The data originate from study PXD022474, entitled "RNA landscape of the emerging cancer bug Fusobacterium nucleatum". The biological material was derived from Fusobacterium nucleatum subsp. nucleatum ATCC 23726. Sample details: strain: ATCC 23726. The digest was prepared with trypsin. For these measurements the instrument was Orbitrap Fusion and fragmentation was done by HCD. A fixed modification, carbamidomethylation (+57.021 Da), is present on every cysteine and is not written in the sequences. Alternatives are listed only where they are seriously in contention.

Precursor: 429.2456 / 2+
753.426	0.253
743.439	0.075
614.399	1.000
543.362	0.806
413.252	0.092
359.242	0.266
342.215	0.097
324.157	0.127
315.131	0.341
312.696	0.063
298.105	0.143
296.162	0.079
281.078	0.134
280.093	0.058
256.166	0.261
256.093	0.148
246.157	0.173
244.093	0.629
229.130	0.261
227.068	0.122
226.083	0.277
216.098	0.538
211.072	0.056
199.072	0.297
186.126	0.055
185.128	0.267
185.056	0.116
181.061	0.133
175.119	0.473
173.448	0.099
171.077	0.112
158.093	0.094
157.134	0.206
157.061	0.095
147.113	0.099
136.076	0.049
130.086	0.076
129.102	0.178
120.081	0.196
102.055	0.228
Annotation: {"175.119": "y1", "246.157": "y2", "359.242": "y3", "543.362": "y5", "614.399": "y6", "743.439": "y7", "244.093": "b2", "315.131": "b3", "158.093": "y1-NH3", "229.130": "y2-NH3", "342.215": "y3-NH3", "413.252": "y4-NH3", "226.083": "b2-H2O", "227.068": "b2-NH3", "298.105": "b3-NH3", "216.098": "a2", "157.134": "AI-CO internal", "185.128": "AI internal", "256.166": "AIA internal", "102.055": "imm(E)"}
Candidates, best first:
* NEAIAIAR	high, 99%
Modified residues: none; Molecular formula: C36H64N12O12; Calculated monoisotopic mass: 856.4767 Da; Precursor error: -0.0 ppm; Share of listed intensity explained: 72%; Cleavages seen: 6 of 7; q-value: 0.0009; Protein match: ATPase, AAA family (spoVK, D5RFJ7); Measured neutral mass: 856.477 Da; Order not shown by the fragments: I4-A5